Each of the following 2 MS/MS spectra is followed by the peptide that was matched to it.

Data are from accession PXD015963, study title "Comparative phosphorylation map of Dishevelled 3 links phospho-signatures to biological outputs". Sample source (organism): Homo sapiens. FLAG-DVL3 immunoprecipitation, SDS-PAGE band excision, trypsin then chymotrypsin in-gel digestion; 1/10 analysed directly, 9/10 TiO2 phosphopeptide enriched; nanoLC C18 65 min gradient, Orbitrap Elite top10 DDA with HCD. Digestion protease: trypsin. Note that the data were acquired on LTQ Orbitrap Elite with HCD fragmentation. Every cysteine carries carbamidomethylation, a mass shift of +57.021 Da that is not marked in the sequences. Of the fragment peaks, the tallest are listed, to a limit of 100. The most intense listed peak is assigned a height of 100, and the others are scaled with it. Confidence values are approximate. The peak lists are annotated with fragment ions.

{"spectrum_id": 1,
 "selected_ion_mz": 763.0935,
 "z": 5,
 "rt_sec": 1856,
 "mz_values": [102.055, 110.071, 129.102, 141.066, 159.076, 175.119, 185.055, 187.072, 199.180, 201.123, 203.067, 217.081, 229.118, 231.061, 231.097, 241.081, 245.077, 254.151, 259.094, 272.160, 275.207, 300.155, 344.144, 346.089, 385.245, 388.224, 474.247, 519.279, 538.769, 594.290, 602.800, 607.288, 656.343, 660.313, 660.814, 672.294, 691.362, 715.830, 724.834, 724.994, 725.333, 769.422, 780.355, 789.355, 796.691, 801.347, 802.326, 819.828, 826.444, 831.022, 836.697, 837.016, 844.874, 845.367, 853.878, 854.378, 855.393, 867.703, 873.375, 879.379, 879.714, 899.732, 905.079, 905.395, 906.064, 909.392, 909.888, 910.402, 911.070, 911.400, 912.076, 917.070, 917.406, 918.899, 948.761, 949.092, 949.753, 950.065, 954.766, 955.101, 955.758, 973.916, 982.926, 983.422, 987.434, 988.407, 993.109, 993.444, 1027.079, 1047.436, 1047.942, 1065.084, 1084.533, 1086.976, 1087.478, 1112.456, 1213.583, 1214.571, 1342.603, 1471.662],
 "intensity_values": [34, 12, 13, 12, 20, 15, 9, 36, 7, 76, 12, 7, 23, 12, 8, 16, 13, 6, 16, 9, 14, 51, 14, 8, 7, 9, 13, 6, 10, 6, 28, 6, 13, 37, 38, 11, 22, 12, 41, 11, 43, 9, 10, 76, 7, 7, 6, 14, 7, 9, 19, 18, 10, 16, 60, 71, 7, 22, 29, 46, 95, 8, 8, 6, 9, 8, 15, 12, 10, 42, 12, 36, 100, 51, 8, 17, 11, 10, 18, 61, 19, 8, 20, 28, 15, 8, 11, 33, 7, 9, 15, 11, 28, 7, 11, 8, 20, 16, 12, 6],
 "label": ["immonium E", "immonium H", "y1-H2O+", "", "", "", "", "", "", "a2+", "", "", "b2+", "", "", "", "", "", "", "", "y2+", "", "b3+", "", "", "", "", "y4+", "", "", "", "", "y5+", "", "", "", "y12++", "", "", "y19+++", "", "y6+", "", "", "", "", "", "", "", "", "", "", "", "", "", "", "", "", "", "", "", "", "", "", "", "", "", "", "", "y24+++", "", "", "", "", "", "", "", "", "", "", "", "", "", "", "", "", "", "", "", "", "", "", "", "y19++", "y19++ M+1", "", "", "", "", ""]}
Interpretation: DLDEM[Oxidation]DDDDDDDDVGDHDDDHPGMEVVLHEDKK (90%)
PTMs: oxidation on M5; Intensity explained: 15%; Observed mass: 3810.431 Da

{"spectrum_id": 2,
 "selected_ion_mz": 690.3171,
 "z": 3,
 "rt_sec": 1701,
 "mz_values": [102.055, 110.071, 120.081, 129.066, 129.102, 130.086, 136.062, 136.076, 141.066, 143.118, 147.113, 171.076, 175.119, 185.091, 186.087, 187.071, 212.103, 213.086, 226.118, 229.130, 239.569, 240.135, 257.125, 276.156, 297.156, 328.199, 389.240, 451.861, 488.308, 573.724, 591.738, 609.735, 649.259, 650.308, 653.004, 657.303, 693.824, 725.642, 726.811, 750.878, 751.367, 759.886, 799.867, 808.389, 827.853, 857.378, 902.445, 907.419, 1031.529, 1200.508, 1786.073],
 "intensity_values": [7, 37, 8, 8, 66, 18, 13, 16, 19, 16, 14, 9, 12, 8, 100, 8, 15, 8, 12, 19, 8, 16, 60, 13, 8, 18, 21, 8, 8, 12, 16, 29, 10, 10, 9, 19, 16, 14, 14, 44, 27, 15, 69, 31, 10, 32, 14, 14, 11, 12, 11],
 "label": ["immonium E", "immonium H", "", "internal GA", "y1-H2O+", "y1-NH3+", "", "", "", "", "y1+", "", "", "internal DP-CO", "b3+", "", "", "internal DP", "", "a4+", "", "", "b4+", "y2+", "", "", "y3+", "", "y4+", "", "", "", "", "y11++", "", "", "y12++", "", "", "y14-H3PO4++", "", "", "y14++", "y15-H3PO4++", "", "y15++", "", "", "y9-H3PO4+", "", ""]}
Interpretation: GGAAVDPDSGLEHS[Phospho]AHVLEK (95%)
PTMs: phosphorylation on S14; Intensity explained: 59%; Observed mass: 2067.929 Da